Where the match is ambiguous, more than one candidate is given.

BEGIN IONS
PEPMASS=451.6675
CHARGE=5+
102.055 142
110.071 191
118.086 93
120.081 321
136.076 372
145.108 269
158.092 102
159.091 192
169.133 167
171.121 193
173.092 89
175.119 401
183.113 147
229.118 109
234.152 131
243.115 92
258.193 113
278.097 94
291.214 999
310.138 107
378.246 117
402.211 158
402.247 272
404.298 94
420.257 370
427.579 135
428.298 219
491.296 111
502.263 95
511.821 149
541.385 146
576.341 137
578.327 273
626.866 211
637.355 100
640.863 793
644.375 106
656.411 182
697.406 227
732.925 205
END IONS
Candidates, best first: {"[iTRAQ4plex]-HLQNLK[iTRAQ4plex]EEIAVLSAEK[iTRAQ4plex]": "99%"}
Chemical formula: C92[13C]9H172N25[15N]3O29
Calculated mass: 2253.3058 Da
Matched intensity: 53%
Bonds covered: 10 of 15
From protein: Mitochondria-eating protein (Spata18, Q0P557)
Protein's organism: Mus musculus
Residues whose order the peaks leave open: H1-N4, L5-K6, V11-L12
Fragment assignments: y1 (291.21); y2 (420.26); y3 (491.30); y4 (578.33); b4 (637.36); b6++ (511.82); b7++ (576.34); b8++ (640.86); b8+++ (427.58); b9++ (697.41); b10++ (732.93); y2-H2O (402.25); internal LK[iTRAQ4plex]EE (644.38); immonium E (102.06); immonium H (110.07); cleaved tag (145.11)

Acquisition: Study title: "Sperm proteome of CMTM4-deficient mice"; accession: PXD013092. Origin (species): Mus musculus. Cleavage enzyme: trypsin. Acquisition instrument: Q Exactive.